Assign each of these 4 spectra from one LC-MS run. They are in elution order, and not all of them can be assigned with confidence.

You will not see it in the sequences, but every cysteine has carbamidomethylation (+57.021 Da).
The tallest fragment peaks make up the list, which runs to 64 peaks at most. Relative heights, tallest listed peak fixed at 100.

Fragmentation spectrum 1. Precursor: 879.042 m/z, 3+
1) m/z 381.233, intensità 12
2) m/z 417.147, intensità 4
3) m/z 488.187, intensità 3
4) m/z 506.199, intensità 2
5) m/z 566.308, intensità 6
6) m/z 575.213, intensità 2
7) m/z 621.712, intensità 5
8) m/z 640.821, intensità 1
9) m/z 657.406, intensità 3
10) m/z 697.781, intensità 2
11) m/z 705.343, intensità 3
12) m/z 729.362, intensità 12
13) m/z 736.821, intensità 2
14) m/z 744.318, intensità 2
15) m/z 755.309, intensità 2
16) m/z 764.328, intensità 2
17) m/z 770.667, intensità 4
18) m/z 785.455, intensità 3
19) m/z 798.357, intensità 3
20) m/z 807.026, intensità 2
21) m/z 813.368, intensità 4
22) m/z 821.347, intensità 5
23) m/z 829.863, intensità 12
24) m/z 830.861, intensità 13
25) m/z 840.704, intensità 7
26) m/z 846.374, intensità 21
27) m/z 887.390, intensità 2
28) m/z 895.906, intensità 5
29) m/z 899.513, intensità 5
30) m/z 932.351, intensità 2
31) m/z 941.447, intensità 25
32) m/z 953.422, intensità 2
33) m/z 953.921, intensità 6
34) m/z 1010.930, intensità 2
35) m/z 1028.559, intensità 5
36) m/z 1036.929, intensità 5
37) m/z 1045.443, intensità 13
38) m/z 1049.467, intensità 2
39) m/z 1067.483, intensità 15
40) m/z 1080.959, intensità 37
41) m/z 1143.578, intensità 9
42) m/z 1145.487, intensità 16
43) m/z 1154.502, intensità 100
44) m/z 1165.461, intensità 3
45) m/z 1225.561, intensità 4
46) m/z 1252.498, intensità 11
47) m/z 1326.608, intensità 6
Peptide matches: {"TKFAS[+79.9663]DDEHDEHDENGATGPVKR": "98%"}
Labelled peaks:
1) m/z 381.233, intensità 12 <n/a>
2) m/z 417.147, intensità 4 <n/a>
3) m/z 488.187, intensità 3 <n/a>
4) m/z 506.199, intensità 2 <n/a>
5) m/z 566.308, intensità 6 <n/a>
6) m/z 575.213, intensità 2 <n/a>
7) m/z 621.712, intensità 5 <n/a>
8) m/z 640.821, intensità 1 <y12++>
9) m/z 657.406, intensità 3 <y6+>
10) m/z 697.781, intensità 2 <b12-H3PO4++>
11) m/z 705.343, intensità 3 <y13++>
12) m/z 729.362, intensità 12 <n/a>
13) m/z 736.821, intensità 2 <n/a>
14) m/z 744.318, intensità 2 <n/a>
15) m/z 755.309, intensità 2 <b13-H3PO4++>
16) m/z 764.328, intensità 2 <n/a>
17) m/z 770.667, intensità 4 <n/a>
18) m/z 785.455, intensità 3 <y8+>
19) m/z 798.357, intensità 3 <n/a>
20) m/z 807.026, intensità 2 <n/a>
21) m/z 813.368, intensità 4 <n/a>
22) m/z 821.347, intensità 5 <n/a>
23) m/z 829.863, intensità 12 <n/a>
24) m/z 830.861, intensità 13 <n/a>
25) m/z 840.704, intensità 7 <n/a>
26) m/z 846.374, intensità 21 <precursor-H3PO4+++>
27) m/z 887.390, intensità 2 <y16-NH3++>
28) m/z 895.906, intensità 5 <y16++>
29) m/z 899.513, intensità 5 <y9+>
30) m/z 932.351, intensità 2 <n/a>
31) m/z 941.447, intensità 25 <n/a>
32) m/z 953.422, intensità 2 <y17++>
33) m/z 953.921, intensità 6 <n/a>
34) m/z 1010.930, intensità 2 <y18++>
35) m/z 1028.559, intensità 5 <y10+>
36) m/z 1036.929, intensità 5 <n/a>
37) m/z 1045.443, intensità 13 <y19-H3PO4++>
38) m/z 1049.467, intensità 2 <n/a>
39) m/z 1067.483, intensità 15 <n/a>
40) m/z 1080.959, intensità 37 <y20-H3PO4++>
41) m/z 1143.578, intensità 9 <y11+>
42) m/z 1145.487, intensità 16 <n/a>
43) m/z 1154.502, intensità 100 <y21-H3PO4++>
44) m/z 1165.461, intensità 3 <n/a>
45) m/z 1225.561, intensità 4 <n/a>
46) m/z 1252.498, intensità 11 <n/a>
47) m/z 1326.608, intensità 6 <n/a>

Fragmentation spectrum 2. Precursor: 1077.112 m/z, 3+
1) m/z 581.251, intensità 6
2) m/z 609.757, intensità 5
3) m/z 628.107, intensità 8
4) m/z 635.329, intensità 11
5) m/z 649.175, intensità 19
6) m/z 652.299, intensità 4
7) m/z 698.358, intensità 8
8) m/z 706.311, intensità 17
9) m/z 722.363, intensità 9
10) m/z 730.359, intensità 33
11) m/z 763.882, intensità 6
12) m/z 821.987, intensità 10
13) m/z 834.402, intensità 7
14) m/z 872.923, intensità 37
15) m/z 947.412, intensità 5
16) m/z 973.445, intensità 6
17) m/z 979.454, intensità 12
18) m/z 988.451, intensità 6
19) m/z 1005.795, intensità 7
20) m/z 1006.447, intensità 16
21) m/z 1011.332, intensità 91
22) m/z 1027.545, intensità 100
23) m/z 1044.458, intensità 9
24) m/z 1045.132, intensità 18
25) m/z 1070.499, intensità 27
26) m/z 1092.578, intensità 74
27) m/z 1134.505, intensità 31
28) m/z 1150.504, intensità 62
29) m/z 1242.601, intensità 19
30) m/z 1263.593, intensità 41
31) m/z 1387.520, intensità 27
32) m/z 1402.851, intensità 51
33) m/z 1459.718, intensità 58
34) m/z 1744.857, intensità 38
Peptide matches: {"S[+79.9663]HMSGS[+79.9663]PGPGGSNTAPSTPVIGGSDKPGM[+15.9949]EEK": "20%", "SHMS[+79.9663]GS[+79.9663]PGPGGSNTAPSTPVIGGSDKPGM[+15.9949]EEK": "20%", "S[+79.9663]HMS[+79.9663]GSPGPGGSNTAPSTPVIGGSDKPGM[+15.9949]EEK": "5%"}
Labelled peaks (best match):
1) m/z 581.251, intensità 6 <n/a>
2) m/z 609.757, intensità 5 <n/a>
3) m/z 628.107, intensità 8 <n/a>
4) m/z 635.329, intensità 11 <n/a>
5) m/z 649.175, intensità 19 <b6-H3PO4+>
6) m/z 652.299, intensità 4 <n/a>
7) m/z 698.358, intensità 8 <y14-CH4SO++>
8) m/z 706.311, intensità 17 <y6+>
9) m/z 722.363, intensità 9 <n/a>
10) m/z 730.359, intensità 33 <y14++>
11) m/z 763.882, intensità 6 <n/a>
12) m/z 821.987, intensità 10 <n/a>
13) m/z 834.402, intensità 7 <y7+>
14) m/z 872.923, intensità 37 <y17++>
15) m/z 947.412, intensità 5 <n/a>
16) m/z 973.445, intensità 6 <n/a>
17) m/z 979.454, intensità 12 <n/a>
18) m/z 988.451, intensità 6 <n/a>
19) m/z 1005.795, intensità 7 <n/a>
20) m/z 1006.447, intensità 16 <n/a>
21) m/z 1011.332, intensità 91 <n/a>
22) m/z 1027.545, intensità 100 <n/a>
23) m/z 1044.458, intensità 9 <precursor-H3PO4+++>
24) m/z 1045.132, intensità 18 <n/a>
25) m/z 1070.499, intensità 27 <n/a>
26) m/z 1092.578, intensità 74 <n/a>
27) m/z 1134.505, intensità 31 <n/a>
28) m/z 1150.504, intensità 62 <y11+>
29) m/z 1242.601, intensità 19 <n/a>
30) m/z 1263.593, intensità 41 <y12+>
31) m/z 1387.520, intensità 27 <b15-H3PO4+>
32) m/z 1402.851, intensità 51 <n/a>
33) m/z 1459.718, intensità 58 <y14+>
34) m/z 1744.857, intensità 38 <y17+>

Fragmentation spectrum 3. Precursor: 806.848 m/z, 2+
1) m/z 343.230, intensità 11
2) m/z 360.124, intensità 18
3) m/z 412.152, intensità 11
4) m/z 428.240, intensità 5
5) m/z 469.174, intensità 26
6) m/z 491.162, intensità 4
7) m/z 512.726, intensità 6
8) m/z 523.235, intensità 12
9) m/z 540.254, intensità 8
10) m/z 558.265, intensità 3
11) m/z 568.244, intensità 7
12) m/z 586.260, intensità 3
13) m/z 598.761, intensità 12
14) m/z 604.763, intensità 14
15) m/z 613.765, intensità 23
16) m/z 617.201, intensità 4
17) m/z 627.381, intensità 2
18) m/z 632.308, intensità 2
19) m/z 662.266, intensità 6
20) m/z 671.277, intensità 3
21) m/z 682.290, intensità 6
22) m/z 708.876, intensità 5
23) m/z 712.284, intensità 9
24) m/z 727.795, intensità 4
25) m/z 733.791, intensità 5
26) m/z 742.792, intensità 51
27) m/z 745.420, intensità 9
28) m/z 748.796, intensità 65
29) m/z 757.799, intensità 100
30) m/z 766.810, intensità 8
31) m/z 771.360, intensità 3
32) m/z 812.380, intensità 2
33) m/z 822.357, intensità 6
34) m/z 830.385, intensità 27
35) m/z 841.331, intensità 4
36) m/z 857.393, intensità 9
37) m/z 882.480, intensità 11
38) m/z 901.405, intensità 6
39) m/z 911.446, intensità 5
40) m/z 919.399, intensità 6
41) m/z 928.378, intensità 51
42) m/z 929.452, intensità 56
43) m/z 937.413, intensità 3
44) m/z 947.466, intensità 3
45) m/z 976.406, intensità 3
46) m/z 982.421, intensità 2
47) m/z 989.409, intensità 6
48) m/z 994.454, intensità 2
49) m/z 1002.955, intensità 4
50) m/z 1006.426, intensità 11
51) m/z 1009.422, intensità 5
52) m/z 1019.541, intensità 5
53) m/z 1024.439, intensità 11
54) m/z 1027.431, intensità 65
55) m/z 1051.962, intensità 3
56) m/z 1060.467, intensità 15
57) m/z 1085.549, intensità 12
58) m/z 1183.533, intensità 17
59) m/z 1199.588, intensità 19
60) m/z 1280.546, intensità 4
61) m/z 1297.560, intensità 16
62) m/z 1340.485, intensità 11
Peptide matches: {"EWNGVVSESDS[+79.9663]PVK": "80%", "EWNGVVSES[+79.9663]DSPVK": "20%"}
Labelled peaks (best match):
1) m/z 343.230, intensità 11 <y3+>
2) m/z 360.124, intensità 18 <n/a>
3) m/z 412.152, intensità 11 <n/a>
4) m/z 428.240, intensità 5 <n/a>
5) m/z 469.174, intensità 26 <b4-H2O+>
6) m/z 491.162, intensità 4 <n/a>
7) m/z 512.726, intensità 6 <n/a>
8) m/z 523.235, intensità 12 <n/a>
9) m/z 540.254, intensità 8 <n/a>
10) m/z 558.265, intensità 3 <a5+>
11) m/z 568.244, intensità 7 <b5-H2O+>
12) m/z 586.260, intensità 3 <b5+>
13) m/z 598.761, intensità 12 <n/a>
14) m/z 604.763, intensità 14 <n/a>
15) m/z 613.765, intensità 23 <n/a>
16) m/z 617.201, intensità 4 <n/a>
17) m/z 627.381, intensità 2 <n/a>
18) m/z 632.308, intensità 2 <n/a>
19) m/z 662.266, intensità 6 <n/a>
20) m/z 671.277, intensità 3 <n/a>
21) m/z 682.290, intensità 6 <n/a>
22) m/z 708.876, intensità 5 <n/a>
23) m/z 712.284, intensità 9 <y6+>
24) m/z 727.795, intensità 4 <n/a>
25) m/z 733.791, intensità 5 <n/a>
26) m/z 742.792, intensità 51 <n/a>
27) m/z 745.420, intensità 9 <n/a>
28) m/z 748.796, intensità 65 <n/a>
29) m/z 757.799, intensità 100 <n/a>
30) m/z 766.810, intensità 8 <n/a>
31) m/z 771.360, intensità 3 <n/a>
32) m/z 812.380, intensità 2 <n/a>
33) m/z 822.357, intensità 6 <n/a>
34) m/z 830.385, intensità 27 <y8-H3PO4+>
35) m/z 841.331, intensità 4 <y7+>
36) m/z 857.393, intensità 9 <n/a>
37) m/z 882.480, intensità 11 <n/a>
38) m/z 901.405, intensità 6 <b8+>
39) m/z 911.446, intensità 5 <n/a>
40) m/z 919.399, intensità 6 <n/a>
41) m/z 928.378, intensità 51 <y8+>
42) m/z 929.452, intensità 56 <y9-H3PO4+>
43) m/z 937.413, intensità 3 <n/a>
44) m/z 947.466, intensità 3 <n/a>
45) m/z 976.406, intensità 3 <n/a>
46) m/z 982.421, intensità 2 <n/a>
47) m/z 989.409, intensità 6 <n/a>
48) m/z 994.454, intensità 2 <n/a>
49) m/z 1002.955, intensità 4 <n/a>
50) m/z 1006.426, intensità 11 <n/a>
51) m/z 1009.422, intensità 5 <y9-H2O+>
52) m/z 1019.541, intensità 5 <n/a>
53) m/z 1024.439, intensità 11 <n/a>
54) m/z 1027.431, intensità 65 <y9+>
55) m/z 1051.962, intensità 3 <n/a>
56) m/z 1060.467, intensità 15 <n/a>
57) m/z 1085.549, intensità 12 <y11-H3PO4+>
58) m/z 1183.533, intensità 17 <y11+>
59) m/z 1199.588, intensità 19 <y12-H3PO4+>
60) m/z 1280.546, intensità 4 <y12-NH3+>
61) m/z 1297.560, intensità 16 <y12+>
62) m/z 1340.485, intensità 11 <n/a>

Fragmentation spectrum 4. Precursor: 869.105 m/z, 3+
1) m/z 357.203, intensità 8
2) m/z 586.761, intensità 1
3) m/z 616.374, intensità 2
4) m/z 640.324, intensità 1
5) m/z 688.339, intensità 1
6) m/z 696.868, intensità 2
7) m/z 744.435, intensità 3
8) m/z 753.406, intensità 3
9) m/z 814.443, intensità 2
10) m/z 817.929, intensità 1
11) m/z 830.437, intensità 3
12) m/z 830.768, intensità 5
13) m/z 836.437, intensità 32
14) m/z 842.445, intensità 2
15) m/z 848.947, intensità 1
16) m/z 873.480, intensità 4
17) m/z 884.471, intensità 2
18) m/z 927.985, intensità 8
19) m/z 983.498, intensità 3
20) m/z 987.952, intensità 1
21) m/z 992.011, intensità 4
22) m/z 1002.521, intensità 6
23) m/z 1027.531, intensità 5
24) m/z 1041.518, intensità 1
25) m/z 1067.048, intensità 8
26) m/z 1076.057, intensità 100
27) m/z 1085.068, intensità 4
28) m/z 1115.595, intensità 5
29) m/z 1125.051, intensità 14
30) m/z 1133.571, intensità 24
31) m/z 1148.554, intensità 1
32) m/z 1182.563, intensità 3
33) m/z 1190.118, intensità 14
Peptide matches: {"KLDPAQSAS[+79.9663]RENLLEEQGSIALR": "95%"}
Labelled peaks:
1) m/z 357.203, intensità 8 <n/a>
2) m/z 586.761, intensità 1 <n/a>
3) m/z 616.374, intensità 2 <y6+>
4) m/z 640.324, intensità 1 <b12-H3PO4++>
5) m/z 688.339, intensità 1 <n/a>
6) m/z 696.868, intensità 2 <b13-H3PO4++>
7) m/z 744.435, intensità 3 <y7+>
8) m/z 753.406, intensità 3 <b14-H3PO4++>
9) m/z 814.443, intensità 2 <y14++>
10) m/z 817.929, intensità 1 <b15-H3PO4++>
11) m/z 830.437, intensità 3 <n/a>
12) m/z 830.768, intensità 5 <n/a>
13) m/z 836.437, intensità 32 <precursor-H3PO4+++>
14) m/z 842.445, intensità 2 <n/a>
15) m/z 848.947, intensità 1 <y15-H3PO4++>
16) m/z 873.480, intensità 4 <y8+>
17) m/z 884.471, intensità 2 <y16-H3PO4++>
18) m/z 927.985, intensità 8 <y17-H3PO4++>
19) m/z 983.498, intensità 3 <n/a>
20) m/z 987.952, intensità 1 <n/a>
21) m/z 992.011, intensità 4 <y18-H3PO4++>
22) m/z 1002.521, intensità 6 <y9+>
23) m/z 1027.531, intensità 5 <y19-H3PO4++>
24) m/z 1041.518, intensità 1 <n/a>
25) m/z 1067.048, intensità 8 <n/a>
26) m/z 1076.057, intensità 100 <y20-H3PO4++>
27) m/z 1085.068, intensità 4 <n/a>
28) m/z 1115.595, intensità 5 <y10+>
29) m/z 1125.051, intensità 14 <y20++>
30) m/z 1133.571, intensità 24 <y21-H3PO4++>
31) m/z 1148.554, intensità 1 <n/a>
32) m/z 1182.563, intensità 3 <y21++>
33) m/z 1190.118, intensità 14 <y22-H3PO4++>

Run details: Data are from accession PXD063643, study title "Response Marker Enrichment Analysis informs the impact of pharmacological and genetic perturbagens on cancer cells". Taxonomy: Homo sapiens. Sample details: strain: P31/FUJ; material: acute myeloid leukaemia cell line cells; health: acute myeloid leukaemia; treatment: cytarabine; dose: 2 µM; time: 2 h; extract: phosphopeptide enrichment (TiO2). Digestion of the proteins employed trypsin. The experiment used Q Exactive as its mass spectrometer.